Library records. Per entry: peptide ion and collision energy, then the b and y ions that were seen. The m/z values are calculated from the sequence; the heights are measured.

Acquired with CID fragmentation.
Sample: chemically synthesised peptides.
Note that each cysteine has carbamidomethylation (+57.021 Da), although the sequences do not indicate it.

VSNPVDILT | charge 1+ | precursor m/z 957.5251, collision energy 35
pic 838.467 / 100 b8
pic 725.383 / 75 b7
pic 657.382 / 19 y6
pic 612.299 / 15 b6
pic 771.425 / 6 y7
pic 497.272 / 3 b5
pic 398.203 / 2 b4

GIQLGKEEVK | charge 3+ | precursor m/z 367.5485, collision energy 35
pic 465.766 / 100 y8(2+)
pic 401.737 / 12 y7(2+)
pic 171.113 / 10 b2
pic 345.195 / 7 y6(2+)
pic 299.171 / 5 b3
pic 246.181 / 3 y2
pic 428.232 / 2 b8(2+)
pic 412.255 / 1 b4
pic 504.266 / 1 y4
pic 522.308 / 1 y9(2+)

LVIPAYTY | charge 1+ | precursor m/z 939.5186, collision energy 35
pic 614.282 / 100 y5
pic 657.397 / 20 b6
pic 758.445 / 20 b7
pic 727.366 / 13 y6
pic 446.192 / 2 y3
pic 494.334 / 2 b5
pic 826.435 / 2 y7

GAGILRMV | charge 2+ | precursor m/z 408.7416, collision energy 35
pic 518.312 / 100 y4
pic 299.171 / 40 b4
pic 688.417 / 21 y6
pic 344.712 / 13 y6(2+)
pic 699.397 / 11 b7
pic 380.231 / 10 y7(2+)
pic 249.127 / 7 y2
pic 350.202 / 7 b7(2+)
pic 568.357 / 7 b6
pic 186.087 / 4 b3
pic 631.396 / 4 y5
pic 129.066 / 3 b2
pic 316.202 / 1 y5(2+)
pic 405.228 / 1 y3

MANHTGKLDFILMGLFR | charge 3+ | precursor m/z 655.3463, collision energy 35
pic 736.417 / 100 y6
pic 623.333 / 75 y5
pic 614.811 / 66 b11(2+)
pic 492.293 / 55 y4
pic 671.353 / 36 b12(2+)
pic 558.269 / 21 b10(2+)
pic 484.735 / 14 b9(2+)
pic 849.502 / 14 y7
pic 427.221 / 11 b8(2+)
pic 755.926 / 11 y13(2+)
pic 996.570 / 10 y8
pic 821.926 / 9 b15(2+)
pic 765.384 / 8 b14(2+)
pic 824.456 / 8 y14(2+)
pic 435.271 / 7 y3
pic 705.402 / 7 y12(2+)
pic 853.435 / 7 b8
pic 968.462 / 7 b9
pic 555.234 / 6 b5
pic 740.351 / 6 b7
pic 612.256 / 5 b6
pic 322.187 / 4 y2
pic 881.477 / 4 y15(2+)
pic 895.460 / 4 b16(2+)
pic 916.996 / 4 y16(2+)
pic 1111.597 / 4 y9
pic 454.187 / 3 b4
pic 556.302 / 3 y9(2+)
pic 612.844 / 3 y10(2+)
pic 1115.530 / 3 b10
pic 1228.614 / 3 b11
pic 317.128 / 2 b3
pic 498.789 / 1 y8(2+)

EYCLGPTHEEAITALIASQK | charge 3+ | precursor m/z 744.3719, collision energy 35
pic 935.456 / 100 b17(2+)
pic 833.444 / 86 y16(2+)
pic 831.493 / 66 y8
pic 659.409 / 64 y6
pic 362.203 / 52 y3
pic 843.396 / 52 b15(2+)
pic 546.325 / 51 y5
pic 899.938 / 47 b16(2+)
pic 730.446 / 43 y7
pic 970.001 / 42 y18(2+)
pic 786.854 / 40 b14(2+)
pic 700.811 / 36 b12(2+)
pic 889.986 / 35 y17(2+)
pic 804.933 / 31 y15(2+)
pic 433.241 / 30 y4
pic 644.269 / 27 b11(2+)
pic 944.578 / 16 y9
pic 1043.001 / 12 b19(2+)
pic 566.228 / 10 b4
pic 416.250 / 9 y8(2+)
pic 623.249 / 8 b5
pic 637.354 / 8 y12(2+)
pic 1015.615 / 8 y10
pic 453.144 / 7 b3
pic 705.883 / 7 y13(2+)
pic 720.302 / 6 b6
pic 1287.531 / 6 b11
pic 275.171 / 5 y2
pic 978.972 / 5 b18(2+)
pic 472.792 / 4 y9(2+)
pic 608.751 / 4 b10(2+)
pic 958.409 / 4 b8
pic 544.229 / 3 b9(2+)
pic 572.832 / 3 y11(2+)
pic 756.407 / 3 y14(2+)
pic 821.350 / 3 b7
pic 1051.533 / 3 y19(2+)
pic 1216.494 / 3 b10
pic 293.113 / 2 b2
pic 330.208 / 2 y6(2+)
pic 508.311 / 2 y10(2+)
pic 751.335 / 2 b13(2+)
pic 1400.615 / 2 b12
pic 365.727 / 1 y7(2+)
pic 1087.451 / 1 b9
pic 1144.657 / 1 y11

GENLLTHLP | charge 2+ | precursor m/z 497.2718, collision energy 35
pic 467.261 / 100 y4
pic 468.761 / 75 y8(2+)
pic 878.473 / 68 b8
pic 580.345 / 59 y5
pic 366.214 / 57 y3
pic 439.740 / 55 b8(2+)
pic 414.198 / 51 b4
pic 527.282 / 48 b5
pic 765.389 / 35 b7
pic 229.155 / 26 y2
pic 301.114 / 22 b3
pic 693.429 / 22 y6
pic 807.472 / 22 y7
pic 628.330 / 15 b6
pic 383.198 / 9 b7(2+)
pic 187.071 / 8 b2
pic 404.240 / 7 y7(2+)
pic 936.515 / 3 y8

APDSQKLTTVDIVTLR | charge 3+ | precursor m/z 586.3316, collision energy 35
pic 716.430 / 100 y6
pic 488.319 / 80 y4
pic 794.949 / 53 y14(2+)
pic 389.251 / 39 y3
pic 601.403 / 36 y5
pic 635.338 / 35 b12(2+)
pic 521.282 / 23 b10(2+)
pic 565.843 / 16 y10(2+)
pic 737.435 / 16 y13(2+)
pic 815.499 / 16 y7
pic 499.215 / 15 b5
pic 684.872 / 13 b13(2+)
pic 841.441 / 11 b8
pic 627.310 / 10 b6
pic 916.546 / 10 y8
pic 942.489 / 10 b9
pic 471.748 / 9 b9(2+)
pic 740.394 / 8 b7
pic 578.796 / 6 b11(2+)
pic 843.475 / 6 y15(2+)
pic 284.124 / 5 b3
pic 288.203 / 5 y2
pic 629.890 / 5 y11(2+)
pic 693.919 / 5 y12(2+)
pic 735.396 / 5 b14(2+)
pic 1041.557 / 5 b10
pic 1156.584 / 5 b11
pic 371.156 / 4 b4
pic 408.253 / 4 y7(2+)
pic 421.224 / 4 b8(2+)
pic 458.777 / 4 y8(2+)
pic 358.719 / 3 y6(2+)
pic 509.301 / 3 y9(2+)
pic 1017.594 / 3 y9
pic 175.119 / 2 y1
pic 301.205 / 2 y5(2+)
pic 370.701 / 1 b7(2+)

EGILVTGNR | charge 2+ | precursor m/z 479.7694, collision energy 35
pic 447.231 / 100 y4
pic 546.299 / 37 y5
pic 659.383 / 29 y6
pic 346.183 / 22 y3
pic 512.308 / 12 b5
pic 300.155 / 9 b3
pic 413.239 / 6 b4
pic 613.356 / 4 b6
pic 187.071 / 3 b2
pic 289.162 / 2 y2
pic 330.195 / 2 y6(2+)
pic 386.737 / 2 y7(2+)